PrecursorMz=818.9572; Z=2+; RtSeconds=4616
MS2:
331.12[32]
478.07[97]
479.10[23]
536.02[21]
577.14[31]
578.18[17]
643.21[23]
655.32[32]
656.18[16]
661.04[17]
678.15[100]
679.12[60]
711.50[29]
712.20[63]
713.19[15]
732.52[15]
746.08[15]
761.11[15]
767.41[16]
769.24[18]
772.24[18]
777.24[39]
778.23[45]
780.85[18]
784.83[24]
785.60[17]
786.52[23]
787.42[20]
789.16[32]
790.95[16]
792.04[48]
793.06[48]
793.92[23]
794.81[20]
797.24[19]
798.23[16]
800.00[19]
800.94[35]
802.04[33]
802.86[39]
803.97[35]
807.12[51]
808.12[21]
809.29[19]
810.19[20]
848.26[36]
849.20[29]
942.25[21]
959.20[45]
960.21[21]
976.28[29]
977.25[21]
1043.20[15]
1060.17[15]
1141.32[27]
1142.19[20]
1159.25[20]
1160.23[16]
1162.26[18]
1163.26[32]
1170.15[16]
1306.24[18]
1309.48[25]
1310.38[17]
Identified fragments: {"331.12": "y3", "478.07": "y4", "479.10": "y4 isotope", "577.14": "y5", "643.21": "b6-H2O", "655.32": "y12 2+", "661.04": "b6", "678.15": "y6", "712.20": "y13 2+", "772.24": "b7-NH3", "777.24": "y7", "789.16": "b7", "848.26": "y8", "942.25": "b9-NH3", "959.20": "b9", "960.21": "b9 isotope", "976.28": "y9", "977.25": "y9 isotope", "1141.32": "b11-H2O", "1142.19": "b11-H2O isotope", "1309.48": "y12", "1310.38": "y12 isotope"}
Candidate sequences:
1) TLLFGEQAVTVFGVR	99%
Mods: none | Formula: C76H121N19O21 | Calculated mass: 1635.8984 Da | Share of listed intensity explained: 43% | Bond coverage: 9 of 14 | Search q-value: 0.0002

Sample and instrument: Protease used: trypsin. Acquired with CID fragmentation. Fragment tolerance: 0.5 m/z.